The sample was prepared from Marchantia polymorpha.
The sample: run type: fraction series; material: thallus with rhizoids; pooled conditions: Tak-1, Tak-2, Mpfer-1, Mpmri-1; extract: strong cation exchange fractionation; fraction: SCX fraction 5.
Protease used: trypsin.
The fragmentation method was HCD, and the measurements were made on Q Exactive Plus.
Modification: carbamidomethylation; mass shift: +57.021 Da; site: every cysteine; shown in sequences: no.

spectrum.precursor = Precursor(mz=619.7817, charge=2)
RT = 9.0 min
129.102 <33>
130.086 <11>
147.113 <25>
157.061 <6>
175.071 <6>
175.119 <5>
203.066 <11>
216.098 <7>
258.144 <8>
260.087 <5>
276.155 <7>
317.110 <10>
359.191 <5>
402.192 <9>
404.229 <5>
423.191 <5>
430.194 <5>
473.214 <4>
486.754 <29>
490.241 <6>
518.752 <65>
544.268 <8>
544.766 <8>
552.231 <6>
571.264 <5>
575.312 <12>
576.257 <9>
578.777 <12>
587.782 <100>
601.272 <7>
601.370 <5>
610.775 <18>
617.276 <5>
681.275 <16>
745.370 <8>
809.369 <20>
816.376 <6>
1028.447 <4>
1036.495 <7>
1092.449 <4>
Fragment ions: y1 +K at 147.113, y2 +E at 276.155, y3 +M(+15.99) at 423.191, y4 +E at 552.231, y5 +E at 681.275, y6 +K at 809.369, y8²⁺ +GL at 490.241, y9 +G at 1036.495, y9²⁺ at 518.752, b2 +SD at 203.066, b3 +G at 260.087, b4 +G at 317.110, b5 +L at 430.194, b8 +KEE at 816.376, b10 +M(+15.99)E at 1092.449, y1-H2O at 129.102, y1-NH3 at 130.086, y2-H2O at 258.144, y3-CH4SO at 359.191, y5-CH4SO at 617.276, y6-CH4SO at 745.370, y9-CH4SO²⁺ at 486.754, b10-CH4SO at 1028.447, a2 at 175.071, parent-CH4SO²⁺ at 587.782, parent-H2O²⁺ at 610.775
Top hit: SDGGLKEEM(+15.99)EK
Match confidence: 0.99
Mods: oxidation on M9 | Molecular formula: C49H83N13O22S | Theoretical neutral mass: 1237.5496 Da | Precursor mass error: -0.6 ppm | Cleavages seen: 9 of 10 | Residues the ladder does not order: S1-D2